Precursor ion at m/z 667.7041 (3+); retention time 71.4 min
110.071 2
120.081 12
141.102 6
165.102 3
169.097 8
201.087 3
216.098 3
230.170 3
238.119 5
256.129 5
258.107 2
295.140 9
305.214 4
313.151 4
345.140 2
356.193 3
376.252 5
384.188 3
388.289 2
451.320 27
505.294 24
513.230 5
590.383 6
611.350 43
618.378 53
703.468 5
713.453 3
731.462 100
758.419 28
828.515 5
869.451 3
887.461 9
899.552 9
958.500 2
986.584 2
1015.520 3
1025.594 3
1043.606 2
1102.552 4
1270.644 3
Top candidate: (+304.21)-AEILPASGAEFC(+57.02)K(+304.21)
Conf.: 99%
Close rivals: none in contention
Mods: a TMTpro tag on the N-terminus, carbamidomethylation on C12 and a TMTpro tag on K13; Chemical formula: C77[13C]14H147N17[15N]4O26S; Intensity explained: 95%; Bonds covered: 12 of 12; Protein: Trafficking protein particle complex subunit 10 (Trappc10, F1MAQ4); Residues: 1063-1075; Measured neutral mass: 2000.090 Da; Order taken from the database: none
Peak assignments: {"451.320": "y1 +K(+304.21)", "611.350": "y2 +C(+57.02)", "758.419": "y3 +F", "887.461": "y4 +E", "958.500": "y5 +A", "1015.520": "y6 +G", "1102.552": "y7 +S", "1270.644": "y9 +PA", "376.252": "b1 +(+304.21)-A", "505.294": "b2 +E", "618.378": "b3 +I", "731.462": "b4 +L", "828.515": "b5 +P", "899.552": "b6 +A", "986.584": "b7 +S", "1043.606": "b8 +G", "869.451": "y4-H2O", "713.453": "b4-H2O", "1025.594": "b8-H2O", "590.383": "a3", "703.468": "a4", "141.102": "internal PA-CO", "169.097": "internal PA", "201.087": "internal AE", "216.098": "internal ASG", "238.119": "internal PAS-H2O", "256.129": "internal PAS", "258.107": "internal GAE", "313.151": "internal PASG", "345.140": "internal SGAE", "384.188": "internal PASGA", "513.230": "internal PASGAE", "120.081": "imm(F)", "305.214": "tag ion"}

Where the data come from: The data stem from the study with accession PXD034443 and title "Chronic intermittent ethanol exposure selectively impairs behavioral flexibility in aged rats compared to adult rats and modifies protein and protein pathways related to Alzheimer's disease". Sample organism: Rattus norvegicus. Recorded for this sample: material: hippocampus; time: aged (70 weeks old at start); tmt mix: ethanol gavage and water gavage rats; fraction: 3. The digestion used trypsin. The instrument was Q Exactive HF.